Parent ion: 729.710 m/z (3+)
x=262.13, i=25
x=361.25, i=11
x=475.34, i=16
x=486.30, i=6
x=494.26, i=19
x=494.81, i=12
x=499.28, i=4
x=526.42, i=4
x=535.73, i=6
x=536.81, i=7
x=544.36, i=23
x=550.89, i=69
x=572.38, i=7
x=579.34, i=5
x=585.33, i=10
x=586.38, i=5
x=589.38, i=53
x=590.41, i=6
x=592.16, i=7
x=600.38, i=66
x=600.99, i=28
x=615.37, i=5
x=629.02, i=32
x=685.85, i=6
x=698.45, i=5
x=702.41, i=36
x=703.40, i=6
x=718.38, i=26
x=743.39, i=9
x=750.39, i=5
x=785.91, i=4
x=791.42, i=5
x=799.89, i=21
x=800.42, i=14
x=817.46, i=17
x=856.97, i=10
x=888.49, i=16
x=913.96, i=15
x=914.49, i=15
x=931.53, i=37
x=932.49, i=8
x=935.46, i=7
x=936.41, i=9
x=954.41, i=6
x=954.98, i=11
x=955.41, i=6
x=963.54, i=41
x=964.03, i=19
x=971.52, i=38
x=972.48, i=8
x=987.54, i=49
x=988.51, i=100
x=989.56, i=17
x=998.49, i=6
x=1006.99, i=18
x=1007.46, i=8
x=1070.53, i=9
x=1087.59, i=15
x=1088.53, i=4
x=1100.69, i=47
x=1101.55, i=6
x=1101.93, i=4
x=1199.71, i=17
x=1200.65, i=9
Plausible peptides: {"SSDIKDEIVLVGNDINNVSR": "99%"}
Molecular formula: C91H155N27O35
Calculated mass: 2186.1179 Da
Share of listed intensity explained: 80%
Bond coverage: 11 of 19
From protein: Large ribosomal subunit protein uL6 alpha-beta domain-containing protein (AB1Y20_003292, A0AB34JEE3)
Residues: 135-154
Neutral mass: 2186.108 Da
Explained peaks:
262.13  y2 or a3
361.25  y3
475.34  y4
494.26  b9(2+)
544.36  y10(2+)
550.89  b10(2+)
572.38  y5-NH3
589.38  y5
590.41  y5+i
600.38  b11(2+)
600.99  y11(2+)
629.02  b12(2+)
685.85  b13(2+)
702.41  y6
703.40  y6+i
743.39  b14(2+)
799.89  b15(2+)
817.46  y7
856.97  b16(2+)
888.49  b8
913.96  b17(2+)
931.53  y8
932.49  y8+i
963.54  b18(2+)
971.52  y9-NH3
972.48  y9-NH3+i
987.54  b9
988.51  y9
989.56  y9+i
1006.99  y18(2+) or b19(2+)
1070.53  y10-NH3
1087.59  y10
1088.53  y10+i
1100.69  b10
1101.55  b10+i
1199.71  b11

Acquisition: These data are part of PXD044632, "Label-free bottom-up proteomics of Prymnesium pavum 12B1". Organism of origin: Prymnesium parvum. Sample conditions: strain: 12B1; material: lyophilized cell pellet; extract: tryptic peptides (urea/SDS lysate). The protease here was trypsin. Fragmentation: CID; instrument: Orbitrap Fusion. Expect fragment mass errors of up to 0.5 m/z.